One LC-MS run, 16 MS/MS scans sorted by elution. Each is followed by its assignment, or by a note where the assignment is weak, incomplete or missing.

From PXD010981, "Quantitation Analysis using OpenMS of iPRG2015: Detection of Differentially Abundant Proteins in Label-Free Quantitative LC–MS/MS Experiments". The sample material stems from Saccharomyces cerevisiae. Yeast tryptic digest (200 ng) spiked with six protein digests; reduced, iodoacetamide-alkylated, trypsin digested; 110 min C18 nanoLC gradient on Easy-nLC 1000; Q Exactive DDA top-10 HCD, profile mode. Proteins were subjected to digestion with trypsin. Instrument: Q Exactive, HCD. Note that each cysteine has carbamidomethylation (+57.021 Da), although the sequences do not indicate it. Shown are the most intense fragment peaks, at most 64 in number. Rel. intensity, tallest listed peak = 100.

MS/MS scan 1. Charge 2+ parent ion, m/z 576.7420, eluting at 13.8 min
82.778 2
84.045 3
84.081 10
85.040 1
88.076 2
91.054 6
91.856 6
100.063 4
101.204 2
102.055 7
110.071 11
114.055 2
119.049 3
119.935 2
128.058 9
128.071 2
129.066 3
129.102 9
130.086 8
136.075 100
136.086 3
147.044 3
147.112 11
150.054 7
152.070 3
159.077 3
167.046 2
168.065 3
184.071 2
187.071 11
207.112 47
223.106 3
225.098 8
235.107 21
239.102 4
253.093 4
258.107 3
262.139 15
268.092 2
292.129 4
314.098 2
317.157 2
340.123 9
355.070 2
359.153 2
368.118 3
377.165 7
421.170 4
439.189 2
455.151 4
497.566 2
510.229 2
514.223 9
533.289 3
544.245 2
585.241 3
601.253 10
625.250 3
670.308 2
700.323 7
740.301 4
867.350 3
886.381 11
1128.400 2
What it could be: unassigned

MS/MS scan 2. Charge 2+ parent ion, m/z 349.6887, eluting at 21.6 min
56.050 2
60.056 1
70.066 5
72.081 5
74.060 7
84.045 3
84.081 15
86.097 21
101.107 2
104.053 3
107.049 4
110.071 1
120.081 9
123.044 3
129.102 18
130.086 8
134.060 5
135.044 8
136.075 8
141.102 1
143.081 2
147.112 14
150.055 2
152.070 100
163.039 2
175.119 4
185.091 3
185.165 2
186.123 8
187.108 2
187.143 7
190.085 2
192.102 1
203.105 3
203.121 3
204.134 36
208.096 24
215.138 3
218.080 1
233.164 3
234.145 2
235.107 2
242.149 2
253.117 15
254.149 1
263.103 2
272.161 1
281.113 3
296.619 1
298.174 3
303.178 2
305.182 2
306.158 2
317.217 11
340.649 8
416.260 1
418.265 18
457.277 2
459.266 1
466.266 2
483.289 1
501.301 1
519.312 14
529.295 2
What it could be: unknown

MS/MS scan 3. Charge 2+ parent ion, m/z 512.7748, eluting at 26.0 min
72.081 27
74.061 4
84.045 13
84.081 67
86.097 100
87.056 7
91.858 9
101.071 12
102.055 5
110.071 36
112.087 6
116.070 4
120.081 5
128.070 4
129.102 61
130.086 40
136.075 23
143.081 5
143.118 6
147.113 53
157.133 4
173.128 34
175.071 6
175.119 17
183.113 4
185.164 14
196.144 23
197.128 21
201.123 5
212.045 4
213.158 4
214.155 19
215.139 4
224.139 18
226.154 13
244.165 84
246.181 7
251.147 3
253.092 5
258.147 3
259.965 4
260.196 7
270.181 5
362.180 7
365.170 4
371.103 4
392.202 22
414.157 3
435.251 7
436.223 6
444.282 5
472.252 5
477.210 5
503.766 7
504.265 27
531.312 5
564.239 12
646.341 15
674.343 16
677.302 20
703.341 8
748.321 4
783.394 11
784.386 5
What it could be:
1) QLHDSPSLK	0.95
Peak labels:
- immonium Q-NH3, 84.05
- immonium K-NH3, 84.08
- immonium L/I, 86.10
- a1, 101.07
- immonium H, 110.07
- y1-H2O, 129.10
- y1-NH3, 130.09
- y1, 147.11
- int. SL-CO, 173.13
- int. SL-H2O, 183.11
- int. SL, 201.12
- a2, 214.16
- b2-H2O, 224.14
- int. HD, 253.09
- y2, 260.20
- b3-NH3, 362.18
- y7++, 392.20
- y4, 444.28
- b4-NH3, 477.21
- p-H2O++, 503.77
- p-NH3++, 504.27
- y5, 531.31
- b5-NH3, 564.24
- y6, 646.34
- b7-NH3, 748.32
- y7, 783.39

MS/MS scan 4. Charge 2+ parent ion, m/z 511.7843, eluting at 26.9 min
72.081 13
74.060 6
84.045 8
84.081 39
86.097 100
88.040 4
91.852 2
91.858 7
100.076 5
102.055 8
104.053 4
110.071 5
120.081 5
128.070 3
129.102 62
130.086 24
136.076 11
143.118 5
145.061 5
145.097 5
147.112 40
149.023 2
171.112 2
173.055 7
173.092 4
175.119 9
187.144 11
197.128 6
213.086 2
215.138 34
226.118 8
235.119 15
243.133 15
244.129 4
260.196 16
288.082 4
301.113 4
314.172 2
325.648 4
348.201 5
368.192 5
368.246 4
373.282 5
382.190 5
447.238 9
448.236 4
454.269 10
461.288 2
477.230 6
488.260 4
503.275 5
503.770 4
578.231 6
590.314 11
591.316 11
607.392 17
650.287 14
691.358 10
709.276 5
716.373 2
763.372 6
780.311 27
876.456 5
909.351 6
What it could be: no reliable match
A peptide near this m/z would explain some peaks: IEAMNCER (2+, m/z 511.72): y1 175.12, b2 243.13, b3 314.17, y4 578.23, y5 709.28, y6 780.31, y7 909.35

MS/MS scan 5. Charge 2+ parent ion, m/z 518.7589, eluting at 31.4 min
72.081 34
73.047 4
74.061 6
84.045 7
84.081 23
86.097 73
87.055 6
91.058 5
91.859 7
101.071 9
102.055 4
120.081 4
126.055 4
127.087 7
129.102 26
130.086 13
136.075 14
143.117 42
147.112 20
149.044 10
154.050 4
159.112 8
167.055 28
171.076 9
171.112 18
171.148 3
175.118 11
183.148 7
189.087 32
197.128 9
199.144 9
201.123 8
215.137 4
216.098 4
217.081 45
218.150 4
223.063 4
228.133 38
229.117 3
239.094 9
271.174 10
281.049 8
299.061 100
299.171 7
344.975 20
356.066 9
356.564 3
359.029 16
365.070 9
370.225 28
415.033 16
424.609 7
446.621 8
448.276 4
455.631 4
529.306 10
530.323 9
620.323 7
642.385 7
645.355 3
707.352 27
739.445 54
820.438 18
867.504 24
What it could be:
1) SEISGDSTLK	0.85
Peak labels:
- immonium T, 74.06
- immonium E-H2O, 84.05
- immonium K-NH3, 84.08
- immonium L/I, 86.10
- immonium E, 102.06
- y1-H2O, 129.10
- y1-NH3, 130.09
- y1, 147.11
- a2, 189.09
- b2, 217.08
- y4, 448.28
- y6, 620.32
- y7, 707.35
- y8, 820.44

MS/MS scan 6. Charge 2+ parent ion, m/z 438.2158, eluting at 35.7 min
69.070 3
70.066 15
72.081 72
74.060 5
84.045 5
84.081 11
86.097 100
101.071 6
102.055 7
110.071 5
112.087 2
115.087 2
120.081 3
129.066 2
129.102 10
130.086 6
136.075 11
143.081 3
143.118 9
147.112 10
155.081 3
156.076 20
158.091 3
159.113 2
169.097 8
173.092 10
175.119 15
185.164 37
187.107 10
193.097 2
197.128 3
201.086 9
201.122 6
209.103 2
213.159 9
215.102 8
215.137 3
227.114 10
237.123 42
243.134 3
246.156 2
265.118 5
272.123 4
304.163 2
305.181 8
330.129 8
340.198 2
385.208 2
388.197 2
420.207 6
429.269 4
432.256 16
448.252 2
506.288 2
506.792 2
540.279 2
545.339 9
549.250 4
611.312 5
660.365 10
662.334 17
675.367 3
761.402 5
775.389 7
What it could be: no peptide assigned
A peptide near this m/z would explain some peaks: IVLEDGTK (2+, m/z 437.75): y1 147.11, b2 213.16, y3 305.18, y4 420.21, y5 549.25, y6 662.33, y7 761.40

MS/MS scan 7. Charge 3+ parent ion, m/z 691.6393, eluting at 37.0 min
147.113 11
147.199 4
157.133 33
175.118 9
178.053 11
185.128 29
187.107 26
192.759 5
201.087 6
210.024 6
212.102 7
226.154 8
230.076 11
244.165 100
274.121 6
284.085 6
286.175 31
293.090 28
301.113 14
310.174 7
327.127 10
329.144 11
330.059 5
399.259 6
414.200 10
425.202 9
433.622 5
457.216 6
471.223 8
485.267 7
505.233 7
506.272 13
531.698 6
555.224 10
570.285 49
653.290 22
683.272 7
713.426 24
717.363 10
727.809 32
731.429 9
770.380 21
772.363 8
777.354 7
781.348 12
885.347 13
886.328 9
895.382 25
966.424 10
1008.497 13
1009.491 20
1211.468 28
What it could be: not identified

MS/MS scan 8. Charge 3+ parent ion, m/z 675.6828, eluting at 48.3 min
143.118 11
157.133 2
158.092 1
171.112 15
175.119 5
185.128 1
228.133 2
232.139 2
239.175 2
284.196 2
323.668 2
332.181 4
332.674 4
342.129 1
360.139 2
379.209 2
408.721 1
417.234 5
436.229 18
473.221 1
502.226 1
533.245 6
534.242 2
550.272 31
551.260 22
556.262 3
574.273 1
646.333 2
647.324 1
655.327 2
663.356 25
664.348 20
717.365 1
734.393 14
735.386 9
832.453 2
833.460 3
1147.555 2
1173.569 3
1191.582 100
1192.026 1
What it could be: no reliable match

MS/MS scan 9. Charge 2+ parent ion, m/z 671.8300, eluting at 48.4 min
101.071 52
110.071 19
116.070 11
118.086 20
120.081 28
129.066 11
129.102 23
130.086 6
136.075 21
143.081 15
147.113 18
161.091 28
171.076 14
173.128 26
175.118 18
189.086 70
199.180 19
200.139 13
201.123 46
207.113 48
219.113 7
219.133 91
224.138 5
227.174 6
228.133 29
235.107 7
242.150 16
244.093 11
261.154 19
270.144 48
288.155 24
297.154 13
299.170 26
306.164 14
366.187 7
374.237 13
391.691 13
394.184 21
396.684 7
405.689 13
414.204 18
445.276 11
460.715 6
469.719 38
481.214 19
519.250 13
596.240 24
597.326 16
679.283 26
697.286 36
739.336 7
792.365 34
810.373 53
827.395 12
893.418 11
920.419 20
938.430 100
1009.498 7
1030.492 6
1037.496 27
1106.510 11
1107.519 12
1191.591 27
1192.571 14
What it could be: no peptide assigned

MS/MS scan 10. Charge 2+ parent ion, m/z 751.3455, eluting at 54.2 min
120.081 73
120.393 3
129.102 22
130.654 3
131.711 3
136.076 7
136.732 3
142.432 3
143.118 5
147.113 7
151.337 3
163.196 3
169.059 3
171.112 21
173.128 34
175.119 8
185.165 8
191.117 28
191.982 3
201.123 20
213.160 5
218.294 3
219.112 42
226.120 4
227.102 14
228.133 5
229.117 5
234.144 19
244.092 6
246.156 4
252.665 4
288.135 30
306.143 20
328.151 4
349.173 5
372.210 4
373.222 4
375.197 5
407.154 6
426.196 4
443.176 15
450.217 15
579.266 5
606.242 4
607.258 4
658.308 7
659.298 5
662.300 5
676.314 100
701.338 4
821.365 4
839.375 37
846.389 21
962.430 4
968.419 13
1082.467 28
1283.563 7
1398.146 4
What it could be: no peptide assigned

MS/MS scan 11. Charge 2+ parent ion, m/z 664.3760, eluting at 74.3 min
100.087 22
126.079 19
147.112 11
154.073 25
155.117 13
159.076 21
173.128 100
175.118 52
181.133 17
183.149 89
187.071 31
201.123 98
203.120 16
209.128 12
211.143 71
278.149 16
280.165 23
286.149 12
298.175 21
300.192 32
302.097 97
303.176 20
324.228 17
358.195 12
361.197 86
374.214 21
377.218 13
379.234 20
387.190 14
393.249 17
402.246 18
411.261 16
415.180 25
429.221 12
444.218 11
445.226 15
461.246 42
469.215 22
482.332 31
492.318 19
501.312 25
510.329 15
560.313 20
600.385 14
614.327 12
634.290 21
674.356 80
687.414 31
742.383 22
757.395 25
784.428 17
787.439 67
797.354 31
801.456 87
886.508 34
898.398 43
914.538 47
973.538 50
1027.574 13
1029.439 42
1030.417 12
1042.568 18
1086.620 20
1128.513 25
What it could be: not identified

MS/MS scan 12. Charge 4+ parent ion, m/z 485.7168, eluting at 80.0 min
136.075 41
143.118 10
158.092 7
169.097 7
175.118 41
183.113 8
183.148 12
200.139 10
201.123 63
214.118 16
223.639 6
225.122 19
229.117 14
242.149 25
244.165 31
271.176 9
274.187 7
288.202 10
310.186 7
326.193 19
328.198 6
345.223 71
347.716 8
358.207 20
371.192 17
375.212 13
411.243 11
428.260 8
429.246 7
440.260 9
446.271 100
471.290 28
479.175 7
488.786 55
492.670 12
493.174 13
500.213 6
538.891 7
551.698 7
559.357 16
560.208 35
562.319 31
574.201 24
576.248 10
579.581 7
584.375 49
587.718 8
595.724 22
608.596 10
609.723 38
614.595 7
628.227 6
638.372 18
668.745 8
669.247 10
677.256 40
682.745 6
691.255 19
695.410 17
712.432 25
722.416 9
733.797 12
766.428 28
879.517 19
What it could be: no peptide assigned

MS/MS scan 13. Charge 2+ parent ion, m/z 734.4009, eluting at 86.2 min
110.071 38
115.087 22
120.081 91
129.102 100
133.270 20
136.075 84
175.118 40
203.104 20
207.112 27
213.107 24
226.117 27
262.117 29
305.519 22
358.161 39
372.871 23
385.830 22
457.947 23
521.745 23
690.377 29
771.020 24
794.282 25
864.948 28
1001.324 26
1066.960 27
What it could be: unknown

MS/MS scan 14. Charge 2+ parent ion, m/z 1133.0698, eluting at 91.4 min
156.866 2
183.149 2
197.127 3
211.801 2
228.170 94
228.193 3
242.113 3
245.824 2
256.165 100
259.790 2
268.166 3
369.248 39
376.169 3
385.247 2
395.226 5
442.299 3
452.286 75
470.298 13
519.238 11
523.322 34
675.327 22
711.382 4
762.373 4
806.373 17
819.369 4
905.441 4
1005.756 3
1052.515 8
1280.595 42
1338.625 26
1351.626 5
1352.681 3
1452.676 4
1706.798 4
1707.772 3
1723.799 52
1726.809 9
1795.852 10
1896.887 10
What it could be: none found

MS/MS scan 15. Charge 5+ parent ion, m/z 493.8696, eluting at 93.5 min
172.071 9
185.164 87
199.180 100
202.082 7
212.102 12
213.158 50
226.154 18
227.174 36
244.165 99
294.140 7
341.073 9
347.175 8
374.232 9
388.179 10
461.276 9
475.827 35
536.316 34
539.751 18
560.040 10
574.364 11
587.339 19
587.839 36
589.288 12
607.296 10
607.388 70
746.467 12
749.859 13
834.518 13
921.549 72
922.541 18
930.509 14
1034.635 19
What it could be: unassigned

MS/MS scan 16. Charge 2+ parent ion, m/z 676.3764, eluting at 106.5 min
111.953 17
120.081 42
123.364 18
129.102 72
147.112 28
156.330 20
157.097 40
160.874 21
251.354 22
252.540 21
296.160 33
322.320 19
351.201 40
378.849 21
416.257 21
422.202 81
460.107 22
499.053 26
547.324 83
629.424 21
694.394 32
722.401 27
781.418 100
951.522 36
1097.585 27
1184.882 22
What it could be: unknown